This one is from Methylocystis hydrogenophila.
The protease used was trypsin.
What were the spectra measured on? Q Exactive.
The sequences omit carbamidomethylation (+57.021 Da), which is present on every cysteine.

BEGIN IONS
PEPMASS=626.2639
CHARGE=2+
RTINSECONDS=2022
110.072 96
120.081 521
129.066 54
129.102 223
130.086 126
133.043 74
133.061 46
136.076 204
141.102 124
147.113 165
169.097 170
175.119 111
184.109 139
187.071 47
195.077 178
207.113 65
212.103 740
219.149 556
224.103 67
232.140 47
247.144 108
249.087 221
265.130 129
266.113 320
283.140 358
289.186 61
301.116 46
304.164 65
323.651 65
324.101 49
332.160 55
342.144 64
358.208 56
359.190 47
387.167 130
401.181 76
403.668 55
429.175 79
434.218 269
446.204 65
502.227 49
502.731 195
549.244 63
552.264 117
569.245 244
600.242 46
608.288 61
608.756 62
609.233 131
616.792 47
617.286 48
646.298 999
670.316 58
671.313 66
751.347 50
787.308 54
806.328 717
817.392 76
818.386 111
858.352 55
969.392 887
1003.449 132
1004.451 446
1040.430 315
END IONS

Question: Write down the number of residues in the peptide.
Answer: 11 amino acid residues.

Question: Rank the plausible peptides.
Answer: NPAYCPDMAGR
ID confidence: secure
Alternatives: none in contention

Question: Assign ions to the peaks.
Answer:
- int. AG, 129.066
- immonium C(cam), 133.043
- immonium Y, 136.076
- int. PA-CO, 141.102
- int. PA, 169.097
- y1+, 175.119
- a2+, 184.109
- b2-NH3+, 195.077
- b2+, 212.103
- y2+, 232.140
- b3-H2O+, 265.130
- b3-NH3+, 266.113
- b3+, 283.140
- y6++, 323.651
- int. YC, 324.101
- int. PAY, 332.160
- y7++, 403.668
- b4-NH3+, 429.175
- y4+, 434.218
- b4+, 446.204
- y5+, 549.244
- y10++, 569.245
- y6+, 646.298
- y7+, 806.328
- y8+, 969.392
- y9+, 1040.430